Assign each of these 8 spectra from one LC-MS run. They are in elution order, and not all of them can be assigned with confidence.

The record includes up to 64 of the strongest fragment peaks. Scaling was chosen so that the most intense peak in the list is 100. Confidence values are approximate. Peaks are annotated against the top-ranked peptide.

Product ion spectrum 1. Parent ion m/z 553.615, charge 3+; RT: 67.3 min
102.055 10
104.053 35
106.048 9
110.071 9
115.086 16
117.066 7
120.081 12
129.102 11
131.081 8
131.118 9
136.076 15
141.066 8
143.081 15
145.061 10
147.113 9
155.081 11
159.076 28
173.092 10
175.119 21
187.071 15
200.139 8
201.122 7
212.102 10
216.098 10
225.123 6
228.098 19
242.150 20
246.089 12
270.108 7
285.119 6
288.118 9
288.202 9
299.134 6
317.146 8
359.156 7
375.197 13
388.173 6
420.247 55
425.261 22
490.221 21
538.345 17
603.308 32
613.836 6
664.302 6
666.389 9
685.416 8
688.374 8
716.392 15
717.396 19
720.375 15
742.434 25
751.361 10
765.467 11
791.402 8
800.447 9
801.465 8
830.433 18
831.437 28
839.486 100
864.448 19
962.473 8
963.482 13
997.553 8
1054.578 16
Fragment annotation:
y1 175.119
y2 288.202
y3 425.261
y4 538.345
y5 685.416
y6 742.434
y7 839.486
y7++ 420.247
y9 997.553
y10 1054.578
y12++ 613.836
b2 145.061
b3-H2O 228.098
b4-H2O 285.119
a2 117.066
int(TGG) 216.098
int(TGE-H2O) 270.108
int(TGE) 288.118
int(TGGT) 317.146
int(TGEA) 359.156
Imm-E 102.055
Imm-H 110.071
Imm-F 120.081
Candidate peptides:
* GSTGEATGGTPGFIHLR as its M+1 isotope: 99%
Modifications: none; Formula: C71H112N22O24; Precursor neutral mass: 1657.823 Da (M+1 peak)

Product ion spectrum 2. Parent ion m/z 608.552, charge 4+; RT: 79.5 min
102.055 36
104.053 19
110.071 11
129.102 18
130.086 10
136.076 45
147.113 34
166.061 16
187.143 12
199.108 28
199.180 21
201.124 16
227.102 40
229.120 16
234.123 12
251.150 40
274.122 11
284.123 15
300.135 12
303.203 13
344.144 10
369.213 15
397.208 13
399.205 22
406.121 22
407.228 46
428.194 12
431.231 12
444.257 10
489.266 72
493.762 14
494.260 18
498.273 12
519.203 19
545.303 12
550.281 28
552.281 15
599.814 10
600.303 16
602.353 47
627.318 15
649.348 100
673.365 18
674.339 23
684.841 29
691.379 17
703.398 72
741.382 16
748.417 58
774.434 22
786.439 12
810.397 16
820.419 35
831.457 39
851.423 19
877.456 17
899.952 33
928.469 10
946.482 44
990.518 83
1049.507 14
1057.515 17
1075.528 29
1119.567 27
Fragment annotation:
y1 147.113
y6 674.339
y12++ 684.841
y13++ 741.382
y15++ 851.423
y16++ 899.952
y16+++ 600.303
b3 406.121
b4 519.203
y1-H2O 129.102
y1-NH3 130.086
Imm-E 102.055
Imm-M 104.053
Imm-H 110.071
Imm-Y 136.076
Candidate peptides:
* MNC(+57.02)ILPGYIDSLNHKPETAEK as its M+1 isotope: 60%
* MNC(+57.02)LLPGYIDSLNHKPETAEK as its M+1 isotope: 30%
Leucine and isoleucine cannot be told apart here.
Precursor neutral mass: 2430.179 Da (M+1 peak)

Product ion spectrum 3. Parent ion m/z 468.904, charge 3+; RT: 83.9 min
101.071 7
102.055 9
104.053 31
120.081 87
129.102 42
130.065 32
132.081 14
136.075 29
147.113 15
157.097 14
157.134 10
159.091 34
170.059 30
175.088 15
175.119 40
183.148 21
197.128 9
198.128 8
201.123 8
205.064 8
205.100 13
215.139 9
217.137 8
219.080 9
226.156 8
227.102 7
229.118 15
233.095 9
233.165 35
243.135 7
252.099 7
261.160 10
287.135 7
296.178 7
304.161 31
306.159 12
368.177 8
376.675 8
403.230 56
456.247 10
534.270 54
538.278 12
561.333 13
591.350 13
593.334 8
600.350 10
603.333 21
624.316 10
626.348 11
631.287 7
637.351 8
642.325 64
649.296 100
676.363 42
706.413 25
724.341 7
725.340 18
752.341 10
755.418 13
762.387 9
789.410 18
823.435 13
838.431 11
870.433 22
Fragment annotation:
y1 175.119
y2 304.161
y3 403.230
y4 534.270
y5 649.296
y6 762.387
b2 226.156
b4 456.247
b5 642.325
b6 755.418
b7 870.433
y2-NH3 287.135
y5-H2O 631.287
b5-H2O 624.316
Imm-E 102.055
Imm-M 104.053
Imm-W 159.091
Candidate peptides:
* KPETWLDMVER as its M+1 isotope: 99%
Modifications: none; Formula: C62H98N16O19S; Precursor neutral mass: 1403.690 Da (M+1 peak)

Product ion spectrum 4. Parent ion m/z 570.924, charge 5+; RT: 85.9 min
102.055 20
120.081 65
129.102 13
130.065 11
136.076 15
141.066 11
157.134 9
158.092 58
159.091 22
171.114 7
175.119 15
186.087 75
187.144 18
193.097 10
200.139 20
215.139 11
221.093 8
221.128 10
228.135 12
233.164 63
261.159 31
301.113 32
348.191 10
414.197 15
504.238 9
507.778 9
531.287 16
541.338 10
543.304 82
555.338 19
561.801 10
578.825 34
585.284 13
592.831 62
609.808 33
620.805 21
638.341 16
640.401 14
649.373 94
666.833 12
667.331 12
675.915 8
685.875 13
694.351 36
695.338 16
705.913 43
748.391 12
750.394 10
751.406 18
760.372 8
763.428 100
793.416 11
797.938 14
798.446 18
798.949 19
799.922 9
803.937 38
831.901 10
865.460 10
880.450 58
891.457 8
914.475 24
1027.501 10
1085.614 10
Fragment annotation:
y5 541.338
y9 1085.614
y9++ 543.304
y10++ 578.825
y12++ 685.875
y13++ 750.394
b10++ 555.338
b12++ 640.401
b13++ 675.915
b15++ 797.938
y1-H2O 129.102
a2 157.134
Imm-E 102.055
Imm-Y 136.076
b15++ 13C 798.446
b15++ 13C2 798.949
Candidate peptides:
* ALKDTRPITLIGAEDVAPYQRPPLSK as its M+1 isotope: 45%
* ALKDTRPITLLGAEDVAPYQRPPLSK as its M+1 isotope: 45%
Leucine and isoleucine cannot be told apart here.
Precursor neutral mass: 2849.584 Da (M+1 peak)

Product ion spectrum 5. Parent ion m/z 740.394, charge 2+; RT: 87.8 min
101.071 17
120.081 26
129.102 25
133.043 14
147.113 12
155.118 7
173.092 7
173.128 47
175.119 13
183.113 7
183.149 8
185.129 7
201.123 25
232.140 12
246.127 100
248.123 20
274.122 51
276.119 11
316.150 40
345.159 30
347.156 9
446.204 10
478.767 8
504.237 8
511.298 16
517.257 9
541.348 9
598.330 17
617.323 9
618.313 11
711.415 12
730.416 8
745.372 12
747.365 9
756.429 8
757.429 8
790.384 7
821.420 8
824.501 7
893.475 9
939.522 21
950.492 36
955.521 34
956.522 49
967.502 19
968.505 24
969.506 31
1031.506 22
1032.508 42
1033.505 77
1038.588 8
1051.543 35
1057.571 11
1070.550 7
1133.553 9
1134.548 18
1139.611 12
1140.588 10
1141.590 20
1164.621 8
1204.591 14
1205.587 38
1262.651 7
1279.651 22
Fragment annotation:
y1 147.113
y6 730.416
y7 893.475
y8 950.492
y9 1051.543
y10 1164.621
y11 1279.651
b2 201.123
b3 316.150
y1-H2O 129.102
b2-H2O 183.113
a2 173.128
Imm-Q 101.071
Candidate peptides:
* SIDLTGYNEQLVK: 45%
* SIDLTGYNEQIVK: 45%
Leucine and isoleucine cannot be told apart here.
Precursor neutral mass: 1478.773 Da

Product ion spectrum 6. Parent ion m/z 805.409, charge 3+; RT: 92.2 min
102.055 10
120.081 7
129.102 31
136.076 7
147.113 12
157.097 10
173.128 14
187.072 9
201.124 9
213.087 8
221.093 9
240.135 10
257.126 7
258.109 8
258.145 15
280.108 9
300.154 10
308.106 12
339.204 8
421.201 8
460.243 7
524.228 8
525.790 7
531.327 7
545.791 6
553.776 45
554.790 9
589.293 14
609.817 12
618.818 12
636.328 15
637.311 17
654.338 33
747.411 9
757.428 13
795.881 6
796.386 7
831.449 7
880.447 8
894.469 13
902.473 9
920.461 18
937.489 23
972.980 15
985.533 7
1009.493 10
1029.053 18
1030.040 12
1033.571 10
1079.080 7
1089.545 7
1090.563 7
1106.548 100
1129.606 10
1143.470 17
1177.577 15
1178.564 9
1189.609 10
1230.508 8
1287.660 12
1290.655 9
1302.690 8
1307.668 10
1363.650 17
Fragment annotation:
y1 147.113
y4 531.327
y7 894.469
y8 1009.493
y9 1106.548
y9++ 553.776
y10 1177.577
y10++ 589.293
y12 1363.650
y16++ 880.447
b2 257.126
b5 654.338
b8 937.489
b9++ 525.790
b11++ 618.818
b12 1307.668
y1-H2O 129.102
b4-NH3 524.228
b5-H2O 636.328
b5-NH3 637.311
b8-NH3 920.461
b8-H2O++ 460.243
b10-NH3 1090.563
b10-NH3++ 545.791
b11-H2O++ 609.817
b12-NH3 1290.655
int(GE) 187.072
int(PD) 213.087
int(GEA) 258.109
int(LGE) 300.154
Imm-E 102.055
Imm-F 120.081
Candidate peptides:
* QQFHIPSVLGEAPDFTDQQKK as its M+1 isotope: 99%
Modifications: none; Formula: C108H165N29O34; Taxon: Rhizobium johnstonii; Precursor neutral mass: 2413.205 Da (M+1 peak)

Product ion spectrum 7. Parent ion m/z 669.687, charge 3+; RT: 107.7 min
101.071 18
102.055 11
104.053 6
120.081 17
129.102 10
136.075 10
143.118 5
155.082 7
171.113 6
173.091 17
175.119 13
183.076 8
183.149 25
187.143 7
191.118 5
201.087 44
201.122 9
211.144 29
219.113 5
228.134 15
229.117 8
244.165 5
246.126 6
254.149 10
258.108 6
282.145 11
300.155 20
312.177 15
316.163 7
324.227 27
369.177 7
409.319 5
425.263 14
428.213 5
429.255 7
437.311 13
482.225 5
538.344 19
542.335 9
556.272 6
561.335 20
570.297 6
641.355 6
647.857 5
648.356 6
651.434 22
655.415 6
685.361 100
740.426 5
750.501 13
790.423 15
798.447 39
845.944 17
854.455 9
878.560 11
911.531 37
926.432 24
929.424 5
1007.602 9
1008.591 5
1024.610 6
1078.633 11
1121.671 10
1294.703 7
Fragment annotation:
y1 175.119
y2 312.177
y3 425.263
y4 538.344
y5 651.434
y6 750.501
y7 878.560
y8 1007.602
y9 1078.633
y11 1294.703
y11++ 647.857
y14++ 790.423
y15++ 854.455
b2 201.087
b3 300.155
b4 428.213
b9 929.424
y15-NH3++ 845.944
b2-H2O 183.076
b3-H2O 282.145
a1 102.055
a2 173.091
Imm-Q 101.071
y11++ 13C 648.356
Candidate peptides:
* EAVQN(+0.98)GLSEAEQVILLHR: 95%
Modifications: deamidation on N5; Formula: C86H143N25O30; Precursor neutral mass: 2006.039 Da

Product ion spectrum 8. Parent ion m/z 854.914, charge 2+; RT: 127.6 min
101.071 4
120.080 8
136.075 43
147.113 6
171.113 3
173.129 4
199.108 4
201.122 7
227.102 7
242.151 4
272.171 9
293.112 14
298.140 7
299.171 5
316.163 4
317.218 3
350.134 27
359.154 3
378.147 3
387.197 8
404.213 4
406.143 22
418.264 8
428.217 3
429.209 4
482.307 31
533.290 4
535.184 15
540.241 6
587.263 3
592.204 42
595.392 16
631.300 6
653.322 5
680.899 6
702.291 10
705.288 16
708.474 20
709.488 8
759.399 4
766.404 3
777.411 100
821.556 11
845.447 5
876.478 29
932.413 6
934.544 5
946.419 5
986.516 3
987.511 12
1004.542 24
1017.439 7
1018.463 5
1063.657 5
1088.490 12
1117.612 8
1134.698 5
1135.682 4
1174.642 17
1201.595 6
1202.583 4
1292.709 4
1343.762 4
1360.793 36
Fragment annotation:
y1 147.113
y3 317.218
y4 418.264
y5 533.290
y7 777.411
y8 876.478
y9 1004.542
y10 1117.612
y11 1174.642
b3 406.143
b4 535.184
b5 592.204
b6 705.288
b8 932.413
y7-H2O 759.399
y9-H2O 986.516
y9-NH3 987.511
a3 378.147
int(GL) 171.113
int(LQ) 242.151
int(YE) 293.112
int(GLQ) 299.171
int(YEG) 350.134
Imm-Q 101.071
Imm-F 120.080
Imm-Y 136.075
Candidate peptides:
* C(+39.99)VYEGLQVPFDTGLK: 70%
Precursor neutral mass: 1707.813 Da

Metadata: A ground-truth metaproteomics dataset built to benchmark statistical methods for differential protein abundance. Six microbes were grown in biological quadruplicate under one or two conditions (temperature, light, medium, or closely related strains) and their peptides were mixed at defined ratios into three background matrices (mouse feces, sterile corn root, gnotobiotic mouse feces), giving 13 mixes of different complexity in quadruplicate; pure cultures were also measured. The proteins had been digested by trypsin. Data were collected with HCD fragmentation on Orbitrap Exploris 480.